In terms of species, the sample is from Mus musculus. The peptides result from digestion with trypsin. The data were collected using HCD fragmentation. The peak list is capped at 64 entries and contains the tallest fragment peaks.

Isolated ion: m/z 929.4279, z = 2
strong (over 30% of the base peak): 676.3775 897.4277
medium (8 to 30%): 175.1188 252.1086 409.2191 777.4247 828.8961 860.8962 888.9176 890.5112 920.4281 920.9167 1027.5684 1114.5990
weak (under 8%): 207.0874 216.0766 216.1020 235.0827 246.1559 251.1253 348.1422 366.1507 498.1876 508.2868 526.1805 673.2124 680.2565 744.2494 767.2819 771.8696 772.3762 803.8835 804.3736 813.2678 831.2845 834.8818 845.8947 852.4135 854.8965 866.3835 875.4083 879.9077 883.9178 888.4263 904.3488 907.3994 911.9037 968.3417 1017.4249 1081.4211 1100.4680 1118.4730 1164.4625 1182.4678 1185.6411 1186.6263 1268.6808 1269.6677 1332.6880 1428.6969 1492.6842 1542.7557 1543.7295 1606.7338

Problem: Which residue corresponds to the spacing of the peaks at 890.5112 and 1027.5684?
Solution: A residue mass of 137.0589, that of histidine (H), matches the observed gap of 137.0572.

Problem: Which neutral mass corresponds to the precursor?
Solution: It comes to 1856.841 Da, via (m/z − 1.00728) × 2.

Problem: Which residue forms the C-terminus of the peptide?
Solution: R = arginine.

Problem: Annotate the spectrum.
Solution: 175.1188 [y1], 246.1559 [y2], 409.2191 [y3], 508.2868 [y4], 676.3775 [y6], 777.4247 [y7], 890.5112 [y8], 1027.5684 [y9], 1114.5990 [y10], 1185.6411 [y11], 1332.6880 [y12], 1492.6842 [y13], 1606.7338 [y14], 803.8835 [y14 2+], 860.8962 [y15 2+], 252.1086 [b2], 366.1507 [b3], 526.1805 [b4], 673.2124 [b5], 744.2494 [b6], 831.2845 [b7], 968.3417 [b8], 1081.4211 [b9], 1182.4678 [b10], 1428.6969 [y13-CH4SO], 828.8961 [y15-CH4SO 2+], 235.0827 [b2-NH3], 348.1422 [b3-H2O], 680.2565 [b6-CH4SO], 767.2819 [b7-CH4SO], 813.2678 [b7-H2O], 904.3488 [b8-CH4SO], 1017.4249 [b9-CH4SO], 1118.4730 [b10-CH4SO], 1164.4625 [b10-H2O], 498.1876 [a4], 897.4277 [precursor-CH4SO 2+], 920.4281 [precursor-H2O 2+], 920.9167 [precursor-NH3 2+]

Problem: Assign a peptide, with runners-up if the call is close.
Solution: HNNC(+57.02)M(+15.99)ASHLTPAVYAR 99%

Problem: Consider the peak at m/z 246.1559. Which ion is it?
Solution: m/z 246.1559 = y2; the last 2 residues (AR), charge 1+.

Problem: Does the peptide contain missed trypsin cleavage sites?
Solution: No site was missed.

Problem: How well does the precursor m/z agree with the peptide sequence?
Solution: The calculated m/z is 929.4278, so the error is +0.1 ppm.